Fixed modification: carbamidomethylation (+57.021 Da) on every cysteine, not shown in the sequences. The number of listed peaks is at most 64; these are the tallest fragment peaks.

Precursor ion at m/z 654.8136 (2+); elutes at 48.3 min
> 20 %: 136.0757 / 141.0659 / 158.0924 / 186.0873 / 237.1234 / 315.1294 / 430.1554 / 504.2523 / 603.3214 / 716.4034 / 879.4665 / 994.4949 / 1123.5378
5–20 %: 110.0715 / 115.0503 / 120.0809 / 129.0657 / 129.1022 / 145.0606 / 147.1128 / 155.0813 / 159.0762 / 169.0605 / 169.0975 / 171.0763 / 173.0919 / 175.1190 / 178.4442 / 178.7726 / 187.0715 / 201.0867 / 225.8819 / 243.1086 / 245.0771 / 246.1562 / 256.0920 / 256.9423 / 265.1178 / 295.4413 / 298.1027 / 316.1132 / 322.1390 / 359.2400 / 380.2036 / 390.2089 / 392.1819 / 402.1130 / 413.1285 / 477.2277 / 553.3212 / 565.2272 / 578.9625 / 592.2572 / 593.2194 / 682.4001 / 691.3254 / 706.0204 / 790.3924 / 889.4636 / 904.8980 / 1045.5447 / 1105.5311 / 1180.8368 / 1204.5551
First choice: NAEDYIVNNTR
ID confidence: secure, 99%
Theoretical neutral mass: 1307.6106 Da
Bonds covered: 8 of 10
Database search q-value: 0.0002
Source protein: Thiamine thiazole synthase (A0A0F7SY35)
Residues: 282-292
Protein's organism: Phaffia rhodozyma
Interpreted peaks: 603.32 is y5+, 186.09 is b2+, 158.09 is a2+, 994.49 is y8+, 716.40 is y6+, 1123.54 is y9+, 879.47 is y7+, 504.25 is y4+, 315.13 is b3+, 136.08 is Y immonium, 430.16 is b4+, 175.12 is y1+, 169.06 is b2-NH3+, 390.21 is y3+, 298.10 is b3-NH3+, 413.13 is b4-NH3+, 316.11 is internal AED, 201.09 is internal AE, 245.08 is internal ED, 173.09 is internal AE-CO, 565.23 is a5+, 1105.53 is y9-H2O+, 392.18 is internal DYI, 593.22 is b5+

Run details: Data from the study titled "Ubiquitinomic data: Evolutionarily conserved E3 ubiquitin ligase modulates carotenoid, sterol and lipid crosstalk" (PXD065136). Taxonomy: Phaffia rhodozyma. The sample: strain: CBS 6938; genotype: wild type; material: cells; time: 12 h culture; extract: K-ε-GG ubiquitin remnant peptide enrichment. Digestion of the proteins employed trypsin. Mass spectrometer Q Exactive HF-X, fragmentation HCD.